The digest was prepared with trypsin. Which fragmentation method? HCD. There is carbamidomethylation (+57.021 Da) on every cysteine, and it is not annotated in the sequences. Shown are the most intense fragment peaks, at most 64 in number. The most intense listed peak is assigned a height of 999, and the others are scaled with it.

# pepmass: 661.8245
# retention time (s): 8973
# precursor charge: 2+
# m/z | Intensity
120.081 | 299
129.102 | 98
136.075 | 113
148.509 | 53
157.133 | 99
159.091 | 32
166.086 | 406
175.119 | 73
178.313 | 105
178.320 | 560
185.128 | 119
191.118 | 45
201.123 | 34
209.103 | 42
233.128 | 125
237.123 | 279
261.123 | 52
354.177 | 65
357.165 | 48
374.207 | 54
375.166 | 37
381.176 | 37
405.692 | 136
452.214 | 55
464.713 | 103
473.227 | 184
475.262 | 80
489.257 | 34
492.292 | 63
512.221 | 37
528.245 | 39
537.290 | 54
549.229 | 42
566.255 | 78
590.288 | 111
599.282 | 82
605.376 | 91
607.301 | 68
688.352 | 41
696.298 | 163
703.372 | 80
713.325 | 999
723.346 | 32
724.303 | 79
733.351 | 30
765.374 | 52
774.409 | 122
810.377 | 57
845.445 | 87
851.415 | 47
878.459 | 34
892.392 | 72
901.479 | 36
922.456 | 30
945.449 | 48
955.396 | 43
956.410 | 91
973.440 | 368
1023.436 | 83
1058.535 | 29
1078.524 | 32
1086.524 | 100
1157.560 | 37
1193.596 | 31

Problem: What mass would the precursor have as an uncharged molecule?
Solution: 1321.634 Da, where the mass equals 2 times (m/z − 1.00728).

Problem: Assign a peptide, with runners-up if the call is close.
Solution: FPDPAANPYLAF - almost certain

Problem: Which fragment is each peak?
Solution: 713.325 = b7, 166.086 = y1, 973.440 = b9, 120.081 = F immonium, 237.123 = y2, 696.298 = b7-NH3, 233.128 = internal PY-CO, 185.128 = internal LA, 136.075 = Y immonium, 1086.524 = b10, 157.133 = internal LA-CO, 956.410 = b9-NH3, 599.282 = b6, 566.255 = internal PDPAAN, 354.177 = internal PAAN, 810.377 = b8, 452.214 = internal PDPAA, 374.207 = internal PYL, 261.123 = internal PY, 945.449 = a9, 528.245 = b5, 375.166 = internal NPY, 381.176 = internal PDPA, 1157.560 = b11, 1078.524 = y10, 1058.535 = a10